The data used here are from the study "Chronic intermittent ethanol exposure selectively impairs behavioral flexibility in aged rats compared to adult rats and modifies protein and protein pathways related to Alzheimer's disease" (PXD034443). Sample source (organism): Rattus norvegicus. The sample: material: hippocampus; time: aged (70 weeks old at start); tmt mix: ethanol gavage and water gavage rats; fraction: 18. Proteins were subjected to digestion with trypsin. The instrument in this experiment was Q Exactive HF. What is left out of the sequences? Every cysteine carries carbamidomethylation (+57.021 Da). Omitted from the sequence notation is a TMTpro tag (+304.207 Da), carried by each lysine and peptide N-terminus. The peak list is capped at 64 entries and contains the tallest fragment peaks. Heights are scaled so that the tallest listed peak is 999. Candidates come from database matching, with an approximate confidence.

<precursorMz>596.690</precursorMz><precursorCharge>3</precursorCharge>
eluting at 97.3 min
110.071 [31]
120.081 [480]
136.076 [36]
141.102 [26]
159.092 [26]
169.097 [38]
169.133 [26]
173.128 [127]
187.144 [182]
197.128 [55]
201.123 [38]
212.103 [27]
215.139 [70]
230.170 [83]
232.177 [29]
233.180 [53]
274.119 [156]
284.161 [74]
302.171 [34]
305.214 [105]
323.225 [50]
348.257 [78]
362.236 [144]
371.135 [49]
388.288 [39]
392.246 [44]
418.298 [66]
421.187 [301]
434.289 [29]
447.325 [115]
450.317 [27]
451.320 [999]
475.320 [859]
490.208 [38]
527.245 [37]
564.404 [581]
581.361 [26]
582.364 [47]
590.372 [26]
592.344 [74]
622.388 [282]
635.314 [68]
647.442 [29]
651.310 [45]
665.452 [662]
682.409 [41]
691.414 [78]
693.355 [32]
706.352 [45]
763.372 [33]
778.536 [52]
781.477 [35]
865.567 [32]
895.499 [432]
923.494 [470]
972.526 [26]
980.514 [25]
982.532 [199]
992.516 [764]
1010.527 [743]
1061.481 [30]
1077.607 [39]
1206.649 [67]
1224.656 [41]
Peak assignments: 451.320 -> y1 +K, 564.404 -> y2 +L, 665.452 -> y3 +T, 778.536 -> y4 +I, 865.567 -> y5 +S, 362.236 -> b1 +G, 475.320 -> b2 +I, 622.388 -> b3 +F, 923.494 -> b6 +N[Ammonia-loss]GF, 1010.527 -> b7 +S, 1224.656 -> b9 +IT, 434.289 -> y1-NH3, 647.442 -> y3-H2O, 992.516 -> b7-H2O, 1206.649 -> b9-H2O, 447.325 -> a2, 895.499 -> a6, 982.532 -> a7, 173.128 -> internal SI-CO, 187.144 -> internal IT-CO, 197.128 -> internal IT-H2O, 201.123 -> internal SI, 215.139 -> internal IT, 284.161 -> internal SIT-H2O, 302.171 -> internal SIT, 120.081 -> imm(F), 305.214 -> cleaved tag
Candidate peptides: {"GIFN[Ammonia-loss]GFSITLK": "70%"}
Precursor neutral mass: 1787.048 Da